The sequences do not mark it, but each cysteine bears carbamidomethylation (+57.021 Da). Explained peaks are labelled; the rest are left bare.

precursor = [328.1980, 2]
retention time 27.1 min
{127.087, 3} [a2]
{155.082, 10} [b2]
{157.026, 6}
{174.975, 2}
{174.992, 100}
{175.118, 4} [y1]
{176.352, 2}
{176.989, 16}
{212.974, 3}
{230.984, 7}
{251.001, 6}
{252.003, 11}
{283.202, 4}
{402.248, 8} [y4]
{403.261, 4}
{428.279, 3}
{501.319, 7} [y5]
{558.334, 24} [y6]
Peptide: PGVGGLR
Certainty: 85%
Other candidates: something else (prob. 15%)
Mods: none | Chemical formula: C28H50N10O8 | Theoretical neutral mass: 654.3813 Da | Precursor error: +0.2 ppm | Explained intensity: 26% | Bonds covered: 4 of 6 | Observed mass: 654.381 Da

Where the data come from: Sample organism: Homo sapiens. Kidney biopsies from children and adults with idiopathic nephrotic syndrome, classified as minimal change disease or focal segmental glomerulosclerosis across three age groups, were laser-microdissected into glomeruli and tubulointerstitium and analysed by label-free proteomics. The aim was to find proteomic patterns related to histological pattern and age. Digested with trypsin. Acquisition: HCD on Orbitrap Exploris 480.